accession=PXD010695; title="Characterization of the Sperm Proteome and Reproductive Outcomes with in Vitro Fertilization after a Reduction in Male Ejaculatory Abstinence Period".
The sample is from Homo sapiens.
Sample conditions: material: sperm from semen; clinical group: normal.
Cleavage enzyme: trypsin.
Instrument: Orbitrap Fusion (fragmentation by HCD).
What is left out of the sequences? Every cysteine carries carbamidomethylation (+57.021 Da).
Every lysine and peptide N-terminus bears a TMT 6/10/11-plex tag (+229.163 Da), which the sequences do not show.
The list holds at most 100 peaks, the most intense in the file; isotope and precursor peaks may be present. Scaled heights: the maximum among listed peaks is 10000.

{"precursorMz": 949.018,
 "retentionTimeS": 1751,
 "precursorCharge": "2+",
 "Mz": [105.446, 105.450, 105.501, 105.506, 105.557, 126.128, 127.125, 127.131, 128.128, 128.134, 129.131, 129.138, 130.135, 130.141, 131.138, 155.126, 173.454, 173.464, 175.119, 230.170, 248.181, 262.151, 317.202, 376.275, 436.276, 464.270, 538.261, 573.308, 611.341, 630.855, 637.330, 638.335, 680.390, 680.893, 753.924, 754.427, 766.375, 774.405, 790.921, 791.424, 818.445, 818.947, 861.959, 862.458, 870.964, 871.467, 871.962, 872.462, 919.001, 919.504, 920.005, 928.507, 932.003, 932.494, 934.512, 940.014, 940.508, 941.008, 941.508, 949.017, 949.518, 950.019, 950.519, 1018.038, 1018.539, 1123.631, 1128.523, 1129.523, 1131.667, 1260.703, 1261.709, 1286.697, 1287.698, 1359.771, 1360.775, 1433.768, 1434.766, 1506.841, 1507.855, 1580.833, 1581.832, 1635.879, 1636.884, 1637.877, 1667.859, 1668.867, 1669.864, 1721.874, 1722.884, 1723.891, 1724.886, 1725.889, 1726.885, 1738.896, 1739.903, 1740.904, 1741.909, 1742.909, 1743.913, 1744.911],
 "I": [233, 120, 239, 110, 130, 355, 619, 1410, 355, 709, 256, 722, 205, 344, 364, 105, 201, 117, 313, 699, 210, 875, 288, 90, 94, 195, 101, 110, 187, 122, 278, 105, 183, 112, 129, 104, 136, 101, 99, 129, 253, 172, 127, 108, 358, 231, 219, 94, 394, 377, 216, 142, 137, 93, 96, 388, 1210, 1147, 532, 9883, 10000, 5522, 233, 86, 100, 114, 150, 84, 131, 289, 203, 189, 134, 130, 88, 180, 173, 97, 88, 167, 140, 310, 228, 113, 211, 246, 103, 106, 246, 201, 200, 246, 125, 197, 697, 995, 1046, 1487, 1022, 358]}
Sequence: SFFYKEVFESR, probability 99%
Share of listed intensity explained: 78%
Bonds covered: 10 of 10
Protein: A-kinase anchor protein 3 (AKAP3, O75969)
Species: Homo sapiens
Order not fixed by the main ion series: none
Identified fragments: 126.13 is reporter | 127.13 is reporter | 127.13 is reporter | 128.13 is reporter | 128.13 is reporter | 129.13 is reporter | 129.14 is reporter | 130.14 is reporter | 130.14 is reporter | 131.14 is reporter | 175.12 is y1 | 230.17 is tag ion | 262.15 is y2 | 317.20 is b1 | 436.28 is a2 | 464.27 is b2 | 538.26 is y4 | 611.34 is b3 | 630.86 is b6++ | 637.33 is y5 | 638.34 is y5 isotope | 680.39 is b7++ | 680.89 is b7++ isotope | 753.92 is b8++ | 754.43 is b8++ isotope | 766.38 is y6 | 774.41 is b4 | 790.92 is y10++ | 791.42 is y10++ isotope | 818.45 is b9++ | 818.95 is b9++ isotope | 861.96 is b10++ | 862.46 is b10++ isotope | 940.01 is precursor-H2O++ | 940.51 is precursor-NH3++ | 941.01 is precursor-NH3++ isotope | 941.51 is precursor-NH3++ 2nd isotope | 949.02 is precursor++ | 949.52 is precursor++ isotope | 950.02 is precursor++ 2nd isotope | 950.52 is precursor++ 3rd isotope | 1123.63 is y7 | 1131.67 is b5 | 1260.70 is b6 | 1261.71 is b6 isotope | 1286.70 is y8 | 1287.70 is y8 isotope | 1359.77 is b7 | 1360.78 is b7 isotope | 1433.77 is y9 | 1434.77 is y9 isotope | 1506.84 is b8 | 1507.86 is b8 isotope | 1580.83 is y10 | 1581.83 is y10 isotope | 1635.88 is b9 | 1636.88 is b9 isotope | 1637.88 is b9 2nd isotope